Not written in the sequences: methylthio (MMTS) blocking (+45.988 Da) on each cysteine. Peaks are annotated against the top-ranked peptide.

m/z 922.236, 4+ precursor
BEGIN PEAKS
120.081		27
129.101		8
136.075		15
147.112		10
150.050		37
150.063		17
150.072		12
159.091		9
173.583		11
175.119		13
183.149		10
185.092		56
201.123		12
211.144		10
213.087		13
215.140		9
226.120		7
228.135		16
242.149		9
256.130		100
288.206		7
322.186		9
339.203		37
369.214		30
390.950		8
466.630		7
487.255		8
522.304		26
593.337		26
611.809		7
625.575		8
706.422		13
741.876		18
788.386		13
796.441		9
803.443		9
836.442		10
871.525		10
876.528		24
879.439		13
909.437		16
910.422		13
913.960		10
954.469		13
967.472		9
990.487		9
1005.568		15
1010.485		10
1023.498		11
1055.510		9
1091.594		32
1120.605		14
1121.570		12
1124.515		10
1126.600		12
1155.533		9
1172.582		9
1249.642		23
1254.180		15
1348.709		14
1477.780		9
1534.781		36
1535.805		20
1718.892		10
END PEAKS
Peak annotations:
y1+	175.119
y2+	322.186
y4+	522.304
y5+	593.337
y6+	706.422
y8+	876.528
y9+	1005.568
y10+	1120.605
y11+	1249.642
y12+	1348.709
y14+	1534.781
y16+	1718.892
b2+	185.092
b3+	256.130
b4+	369.214
a3+	228.135
int(LP-CO)	183.149
int(SL)	201.123
int(LP)	211.144
int(QP)	226.120
int(LQ)	242.149
int(PLQ)	339.203
imm F	120.081
Proposed peptides:
  [Acetyl]-AAALPLQPSTTASATTTATAVALGEVEDEGLLASLFR (prob. 0.90)
Mods: acetylation on the N-terminus
Molecular formula: C161H265N41O57
Bond coverage: 15 of 36
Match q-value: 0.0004
Protein's organism: Mus musculus

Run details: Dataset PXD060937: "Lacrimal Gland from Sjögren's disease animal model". The sample originates from Mus musculus. Digestion: trypsin. Run on Orbitrap Fusion ETD, fragmented with HCD.